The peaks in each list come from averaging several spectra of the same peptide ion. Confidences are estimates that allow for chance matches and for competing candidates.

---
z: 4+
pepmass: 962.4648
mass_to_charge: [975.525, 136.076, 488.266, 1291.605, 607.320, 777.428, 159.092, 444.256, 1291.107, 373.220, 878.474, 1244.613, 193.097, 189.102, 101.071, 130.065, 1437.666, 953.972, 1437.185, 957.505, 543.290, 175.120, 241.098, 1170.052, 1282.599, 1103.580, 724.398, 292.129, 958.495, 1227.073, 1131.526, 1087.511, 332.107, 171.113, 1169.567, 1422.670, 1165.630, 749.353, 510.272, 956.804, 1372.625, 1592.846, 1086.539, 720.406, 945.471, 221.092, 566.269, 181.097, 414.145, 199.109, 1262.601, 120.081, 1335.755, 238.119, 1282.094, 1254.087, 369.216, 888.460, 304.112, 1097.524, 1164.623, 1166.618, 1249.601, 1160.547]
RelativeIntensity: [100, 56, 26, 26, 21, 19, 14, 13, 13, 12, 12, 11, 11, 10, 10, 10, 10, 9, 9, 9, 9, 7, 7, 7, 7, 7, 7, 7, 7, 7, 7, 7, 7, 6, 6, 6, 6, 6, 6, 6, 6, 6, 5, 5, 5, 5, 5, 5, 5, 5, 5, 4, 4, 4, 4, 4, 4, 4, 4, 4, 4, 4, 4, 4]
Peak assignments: 175.120 y1 +R, 373.220 y3 +PT, 444.256 y4 +A, 607.320 y5 +Y, 720.406 y6 +L, 777.428 y7 +G, 878.474 y8 +T, 975.525 y9 +P, 488.266 y9(2+), 1103.580 y10 +Q, 1131.526 b9, 566.269 b9(2+), 1244.613 b10 +L, 1097.524 b18(2+), 1169.567 b20(2+) +GS, 1262.601 b21(2+) +W, 1291.107 b22(2+) +G, 1372.625 b23(2+) +Y, 957.505 y9-H2O, 958.495 y9-NH3, 543.290 y10-H2O(2+), 1160.547 b20-H2O(2+), 1254.087 b21-NH3(2+), 1282.094 b22-H2O(2+), 1282.599 b22-NH3(2+), 171.113 GL internal, 181.097 PT-H2O internal, 193.097 GY-CO internal, 199.109 PT internal, 221.092 GY internal, 292.129 YQ internal, 369.216 PTGL internal, 101.071 Imm-Q, 120.081 Imm-F, 136.076 Imm-Y, 159.092 Imm-W, 1170.052 b20(2+) iso1, 1291.605 b22(2+) iso1
ID: WM[Oxidation]GFTHLELLPINEHPFDGSWGYQPTGLYAPTR (prob. 0.75) or W[Oxidation]MGFTHLELLPINEHPFDGSWGYQPTGLYAPTR (prob. 0.10)
Positional isomers that this scan does not fully resolve.
Protein match: 1,4-alpha-glucan branching enzyme GlgB (glgB, P07762)

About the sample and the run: Material from Escherichia coli was analysed. Dissociation method: HCD.